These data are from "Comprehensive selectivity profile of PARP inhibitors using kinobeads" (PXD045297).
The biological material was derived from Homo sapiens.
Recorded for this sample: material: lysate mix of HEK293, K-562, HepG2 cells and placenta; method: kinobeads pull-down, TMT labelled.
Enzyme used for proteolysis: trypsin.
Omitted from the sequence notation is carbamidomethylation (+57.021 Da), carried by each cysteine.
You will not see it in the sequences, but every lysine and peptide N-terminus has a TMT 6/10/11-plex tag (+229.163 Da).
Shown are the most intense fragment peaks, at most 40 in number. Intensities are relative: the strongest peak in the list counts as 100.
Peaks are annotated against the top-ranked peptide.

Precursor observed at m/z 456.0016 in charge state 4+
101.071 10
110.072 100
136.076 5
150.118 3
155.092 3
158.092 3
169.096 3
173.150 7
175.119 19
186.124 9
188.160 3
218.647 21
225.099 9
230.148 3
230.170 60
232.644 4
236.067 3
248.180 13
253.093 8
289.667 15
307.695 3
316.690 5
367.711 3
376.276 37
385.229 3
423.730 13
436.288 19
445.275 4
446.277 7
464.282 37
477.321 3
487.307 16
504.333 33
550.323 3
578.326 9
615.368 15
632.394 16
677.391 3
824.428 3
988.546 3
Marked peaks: 110.072 Imm-H; 230.170 tag ion; 464.282 b2; 376.276 y1; 504.333 y2; 436.288 a2; 632.394 y3; 487.307 y2-NH3; 615.368 y3-NH3; 289.667 b3^2; 101.071 Imm-Q; 578.326 b3; 225.099 int(DH-CO); 253.093 int(DH); 232.644 b2^2; 677.391 b4; 385.229 y4^2; 988.546 b7-CH4SO; 550.323 a3; 824.428 b5
Peptide candidates:
* PHNVM[+15.9949]IDHQQK (very high)
Modified residues: oxidation on M5
Elemental formula: C73[13C]8H131N21[15N]2O22S
Share of listed intensity explained: 75%
Bond coverage: 8 of 10
From protein: Casein kinase II subunit alpha' (CSNK2A2, P19784)
Position in protein: 160-170
Precursor neutral mass: 1819.977 Da
Stretches of unproven order: P1-H2, I6-D7